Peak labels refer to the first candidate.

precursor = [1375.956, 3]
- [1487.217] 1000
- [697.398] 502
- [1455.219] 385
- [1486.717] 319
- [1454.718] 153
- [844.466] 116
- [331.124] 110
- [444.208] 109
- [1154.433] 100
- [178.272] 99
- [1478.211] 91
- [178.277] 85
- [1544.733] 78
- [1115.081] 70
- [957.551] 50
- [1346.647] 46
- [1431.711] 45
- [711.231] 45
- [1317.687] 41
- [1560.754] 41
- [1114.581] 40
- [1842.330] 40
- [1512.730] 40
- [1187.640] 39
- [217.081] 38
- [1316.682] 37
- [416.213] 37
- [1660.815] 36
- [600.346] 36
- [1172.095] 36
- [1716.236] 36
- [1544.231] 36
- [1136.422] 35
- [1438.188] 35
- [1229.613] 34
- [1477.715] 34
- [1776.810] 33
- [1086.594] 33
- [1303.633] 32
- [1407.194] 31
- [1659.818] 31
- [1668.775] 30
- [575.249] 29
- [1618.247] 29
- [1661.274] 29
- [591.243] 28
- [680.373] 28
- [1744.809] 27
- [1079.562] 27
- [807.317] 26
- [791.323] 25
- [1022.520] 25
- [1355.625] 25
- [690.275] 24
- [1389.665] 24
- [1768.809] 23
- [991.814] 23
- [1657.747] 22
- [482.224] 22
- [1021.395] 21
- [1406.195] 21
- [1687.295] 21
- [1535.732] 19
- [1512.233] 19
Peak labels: [(600.346, "y5"), (697.398, "y6"), (844.466, "y7"), (957.551, "y8"), (1086.594, "y9"), (1187.640, "y10"), (1316.682, "y11"), (1431.711, "y12"), (1560.754, "y13"), (1659.818, "y14"), (1022.520, "y17^2"), (1114.581, "y19^2"), (1172.095, "y20^2"), (1389.665, "y24^2"), (1438.188, "y25^2"), (1486.717, "y26^2"), (1544.231, "y27^2"), (217.081, "b2"), (331.124, "b3"), (444.208, "b4"), (575.249, "b5"), (690.275, "b6"), (791.323, "b7"), (1154.433, "b10"), (680.373, "y6-NH3"), (1406.195, "y25-CH4SO^2"), (1454.718, "y26-CH4SO^2"), (1477.715, "y26-H2O^2"), (1478.211, "y26-NH3^2"), (1512.233, "y27-CH4SO^2"), (1021.395, "b9-H2O"), (1136.422, "b10-H2O"), (416.213, "a4"), (1115.081, "y19^2 iso1"), (1317.687, "y11 iso1"), (1455.219, "y26-CH4SO^2 iso1"), (1487.217, "y26^2 iso1"), (1512.730, "y27-CH4SO^2 iso1"), (1544.733, "y27^2 iso1"), (1660.815, "y14 iso1")]
Best hit: SENLMDTTM[Oxidation]DPPSSM[Oxidation]NDALREVVEDETELFPPNLTR
How sure: fairly confident
Other possibilities: SENLM[Oxidation]DTTMDPPSSM[Oxidation]NDALREVVEDETELFPPNLTR - doubtful
Positional isomers that this scan does not fully resolve.
Monoisotopic mass: 4124.8501 Da; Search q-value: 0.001; Protein match: DNA replication licensing factor MCM7 (MCM7, P38132); Protein's organism: Saccharomyces cerevisiae; Order not fixed by the main ion series: S1-E2, T8-M9, S13-N16, A18-L19, R20-V22, P32-R36

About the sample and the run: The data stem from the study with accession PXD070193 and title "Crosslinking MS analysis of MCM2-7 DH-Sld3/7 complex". The sample was sourced from Saccharomyces cerevisiae. Sample details: run type: fraction series; material: purified MCM2-7 double hexamer-Sld3/Sld7 protein complex; treatment: BS3 crosslinking; dose: 5 mM BS3; extract: tryptic peptides, size exclusion enriched crosslinked peptides; fraction: SEC fraction 6. Digestion protease: trypsin. Recorded on Orbitrap Fusion Lumos.